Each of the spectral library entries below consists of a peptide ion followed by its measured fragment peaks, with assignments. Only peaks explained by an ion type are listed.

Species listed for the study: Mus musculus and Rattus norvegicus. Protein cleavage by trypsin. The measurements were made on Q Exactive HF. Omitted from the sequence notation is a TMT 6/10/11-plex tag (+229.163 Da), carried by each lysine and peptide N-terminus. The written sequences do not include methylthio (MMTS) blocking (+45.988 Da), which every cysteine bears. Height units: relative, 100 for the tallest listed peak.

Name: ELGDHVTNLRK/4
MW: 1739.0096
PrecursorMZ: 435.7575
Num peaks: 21
110.071 87 imm. H
209.138 7 int. HV-CO
216.096 6 int. TN
230.169 100 intact tag
237.133 7 int. HV
331.216 31 a1
359.210 56 b1
366.228 21 y7(3+)
376.273 39 y1
382.199 9 b5-H2O(2+)
391.204 22 b5(2+)
430.777 42 y5(2+)
431.254 31 prec-H2O(4+)
431.505 17 prec-NH3(4+)
455.584 4 b10(3+)
471.307 9 y6-H2O(2+)
472.294 18 b2
480.311 78 y6(2+)
529.314 19 b3
548.841 12 y7(2+)
644.342 55 b4
Confidence: firm

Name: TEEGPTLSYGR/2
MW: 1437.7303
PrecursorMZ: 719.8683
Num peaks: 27
112.086 9 imm. R-NH3
136.075 34 imm. Y
155.080 11 int. GP
158.091 21 y1-NH3
171.111 13 int. PT-CO
175.118 27 y1
181.096 11 int. PT-H2O
199.106 12 int. PT
215.113 14 y2-NH3
230.169 100 intact tag
238.117 14 int. GPT-H2O
256.127 10 int. GPT
303.221 12 a1
331.216 18 b1
432.263 9 a2
460.258 33 b2
561.304 13 a3
589.298 37 b3
646.320 30 b4
710.865 26 prec-H2O(2+)
793.417 9 y7
844.417 15 b6
850.436 33 y8
957.503 10 b7
979.474 12 y9
1044.528 11 b8
1108.515 9 y10
Confidence: firm

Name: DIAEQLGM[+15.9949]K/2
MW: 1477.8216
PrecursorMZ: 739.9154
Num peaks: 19
230.169 30 intact tag
345.195 31 b1
376.273 6 y1
430.283 9 a2
458.278 11 b2
516.331 8 y3-CH4SO
529.315 9 b3
629.414 3 y4-CH4SO
630.363 3 a4
658.357 8 b4
707.914 100 prec-CH4SO(2+)
731.404 5 prec-NH3(2+)
758.415 3 a5
786.418 5 b5
821.468 1 y5
899.495 3 b6
950.511 1 y6
956.518 2 b7
1070.630 1 y8-CH4SO
Confidence: firm